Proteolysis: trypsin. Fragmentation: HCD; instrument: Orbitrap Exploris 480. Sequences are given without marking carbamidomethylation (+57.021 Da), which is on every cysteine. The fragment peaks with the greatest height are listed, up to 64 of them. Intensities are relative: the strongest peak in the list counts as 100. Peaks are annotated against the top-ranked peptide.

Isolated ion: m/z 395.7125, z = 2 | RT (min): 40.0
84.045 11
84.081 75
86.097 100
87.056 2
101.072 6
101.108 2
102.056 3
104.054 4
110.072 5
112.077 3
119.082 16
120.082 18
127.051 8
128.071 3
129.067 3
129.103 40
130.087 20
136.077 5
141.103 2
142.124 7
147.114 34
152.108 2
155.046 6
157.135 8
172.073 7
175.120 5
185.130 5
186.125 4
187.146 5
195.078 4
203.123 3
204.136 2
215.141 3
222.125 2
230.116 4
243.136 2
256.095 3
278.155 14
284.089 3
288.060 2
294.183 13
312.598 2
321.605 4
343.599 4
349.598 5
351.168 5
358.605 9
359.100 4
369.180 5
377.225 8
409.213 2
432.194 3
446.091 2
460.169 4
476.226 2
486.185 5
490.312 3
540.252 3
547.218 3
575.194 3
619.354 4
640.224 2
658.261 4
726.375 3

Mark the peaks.
86.097  imm L/I
84.081  imm K-NH3
129.103  y1-H2O
147.114  y1
130.087  y1-NH3
278.155  y2
84.045  imm E-H2O
377.225  y3
172.073  b2
155.046  b2-NH3
104.054  imm M
619.354  y5
284.089  b3-NH3
490.312  y4
102.056  imm E
101.108  imm K
87.056  imm N

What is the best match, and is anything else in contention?
GNELVMK (0.98)

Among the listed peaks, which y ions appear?
y1, y2, y3, y4 and y5.

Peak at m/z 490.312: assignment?
Peak m/z 490.312 -> y4: the last 4 residues (LVMK), charge 1+.

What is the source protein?
NECAP PHear domain-containing protein (A0A8R2LX44), residues 50 to 56.